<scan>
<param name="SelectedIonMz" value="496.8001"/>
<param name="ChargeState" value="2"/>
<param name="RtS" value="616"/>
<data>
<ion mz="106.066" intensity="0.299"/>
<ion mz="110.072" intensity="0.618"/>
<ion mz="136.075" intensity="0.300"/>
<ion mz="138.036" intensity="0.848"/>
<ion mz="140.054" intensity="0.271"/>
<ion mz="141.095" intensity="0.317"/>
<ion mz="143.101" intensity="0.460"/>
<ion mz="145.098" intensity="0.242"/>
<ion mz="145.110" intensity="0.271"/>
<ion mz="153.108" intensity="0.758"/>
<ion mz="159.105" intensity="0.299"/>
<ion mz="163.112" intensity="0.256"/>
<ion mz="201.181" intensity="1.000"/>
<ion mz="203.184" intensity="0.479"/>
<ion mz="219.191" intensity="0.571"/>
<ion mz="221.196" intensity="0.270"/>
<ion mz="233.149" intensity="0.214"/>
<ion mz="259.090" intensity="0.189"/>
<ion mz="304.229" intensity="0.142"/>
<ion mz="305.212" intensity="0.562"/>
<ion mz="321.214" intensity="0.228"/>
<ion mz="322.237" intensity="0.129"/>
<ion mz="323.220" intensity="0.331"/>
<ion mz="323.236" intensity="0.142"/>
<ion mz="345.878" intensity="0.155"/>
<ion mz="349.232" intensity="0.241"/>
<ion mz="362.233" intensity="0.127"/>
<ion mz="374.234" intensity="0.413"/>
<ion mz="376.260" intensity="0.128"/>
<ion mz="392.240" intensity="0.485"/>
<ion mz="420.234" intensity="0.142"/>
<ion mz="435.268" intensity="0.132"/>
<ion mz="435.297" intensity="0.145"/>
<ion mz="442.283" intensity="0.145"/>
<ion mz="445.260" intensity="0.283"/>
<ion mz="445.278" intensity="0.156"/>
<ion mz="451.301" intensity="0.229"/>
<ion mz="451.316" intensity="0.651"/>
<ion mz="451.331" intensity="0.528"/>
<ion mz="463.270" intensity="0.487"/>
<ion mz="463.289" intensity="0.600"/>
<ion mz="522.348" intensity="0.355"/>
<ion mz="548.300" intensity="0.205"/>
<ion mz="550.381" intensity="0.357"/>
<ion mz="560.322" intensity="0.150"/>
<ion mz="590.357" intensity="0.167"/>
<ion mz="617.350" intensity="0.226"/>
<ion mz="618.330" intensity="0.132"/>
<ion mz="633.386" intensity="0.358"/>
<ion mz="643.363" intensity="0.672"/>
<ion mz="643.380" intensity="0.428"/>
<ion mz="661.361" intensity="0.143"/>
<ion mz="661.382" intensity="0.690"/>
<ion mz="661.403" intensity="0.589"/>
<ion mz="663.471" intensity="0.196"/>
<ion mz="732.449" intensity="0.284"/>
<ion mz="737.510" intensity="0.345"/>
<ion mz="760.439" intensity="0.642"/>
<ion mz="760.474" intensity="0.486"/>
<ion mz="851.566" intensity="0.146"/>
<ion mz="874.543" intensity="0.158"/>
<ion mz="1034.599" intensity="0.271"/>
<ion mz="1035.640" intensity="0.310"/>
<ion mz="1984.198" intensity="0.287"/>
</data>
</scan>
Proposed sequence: [iTRAQ8plex]-SAPTVIT (0.90)
Precursor mass error: -0.0 ppm | Source protein: phosphoglucomutase (alpha-D-glucose-1,6-bisphosphate-dependent) (Ahy_A05g022320, A0A444Z2W0) | Organism: Arachis hypogaea | Neutral mass: 991.586 Da | Order taken from the database: P3-T4, I6-T7
Peak identities:
- y2, 233.149
- b1, 392.240
- b2, 463.289
- b4, 661.382
- b5, 760.439
- b2-H2O, 445.278
- b4-H2O, 643.380
- a4, 633.386
- a5, 732.449
- whole tag, 305.212

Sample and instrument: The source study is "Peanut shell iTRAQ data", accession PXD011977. This one is from Arachis hypogaea. Experimental condition: run type: fraction series; material: shell; extract: high-pH reversed-phase peptide fraction; itraq channels: mixed treatment conditions. The protease here was trypsin. MS/MS acquired on TripleTOF 5600.